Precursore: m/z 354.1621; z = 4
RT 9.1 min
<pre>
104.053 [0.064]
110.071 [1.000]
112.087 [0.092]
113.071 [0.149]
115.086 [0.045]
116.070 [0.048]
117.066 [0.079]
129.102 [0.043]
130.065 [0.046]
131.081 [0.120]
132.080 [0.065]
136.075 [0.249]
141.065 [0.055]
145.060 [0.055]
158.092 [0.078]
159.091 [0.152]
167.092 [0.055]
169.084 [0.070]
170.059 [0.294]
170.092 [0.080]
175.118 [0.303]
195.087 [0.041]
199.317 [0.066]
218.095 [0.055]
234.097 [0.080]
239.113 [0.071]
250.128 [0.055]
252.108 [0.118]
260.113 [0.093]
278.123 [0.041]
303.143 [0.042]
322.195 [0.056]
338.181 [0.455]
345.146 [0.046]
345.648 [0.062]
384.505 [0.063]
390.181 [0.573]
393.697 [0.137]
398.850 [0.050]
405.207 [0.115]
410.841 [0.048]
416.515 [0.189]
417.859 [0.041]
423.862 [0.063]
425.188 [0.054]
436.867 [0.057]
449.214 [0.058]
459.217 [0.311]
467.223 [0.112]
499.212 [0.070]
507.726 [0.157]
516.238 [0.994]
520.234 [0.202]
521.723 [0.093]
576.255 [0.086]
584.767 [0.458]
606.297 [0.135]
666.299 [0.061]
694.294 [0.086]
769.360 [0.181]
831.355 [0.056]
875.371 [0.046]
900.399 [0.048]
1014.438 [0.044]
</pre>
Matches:
  SGTHNMYREYR (confidence 99%)
Mods: none | Elemental formula: C59H88N20O19S | Monoisotopic mass: 1412.6255 Da | Source protein: Large ribosomal subunit protein eL20 (RPL18A, Q02543) | Protein positions: 88-98 | Stretches of unproven order: S1-G2, Y7-R8
Fragment ions:
mz,ion
104.053,imm(M)
110.071,imm(H)
112.087,imm(R-NH3)
117.066,a2+
136.075,imm(Y)
145.060,b2+
158.092,y1-NH3+
175.118,y1+
239.113,int(TH)
252.108,int(HN)
338.181,y2+
390.181,y8+++
393.697,y5++
423.862,y9+++
449.214,y3-H2O+
459.217,y6++
467.223,y3+
507.726,y7-NH3++
516.238,y7++
576.255,y8-NH3++
584.767,y8++
606.297,y4-NH3+
769.360,y5-NH3+
900.399,y6-NH3+
1014.438,y7-NH3+

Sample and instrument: Sample species: Homo sapiens. Experimental condition: strain: HEK293; material: cells; extract: total proteome; method: SILAC labelling; fraction: 06. Protease: trypsin. Spectra were acquired by HCD fragmentation.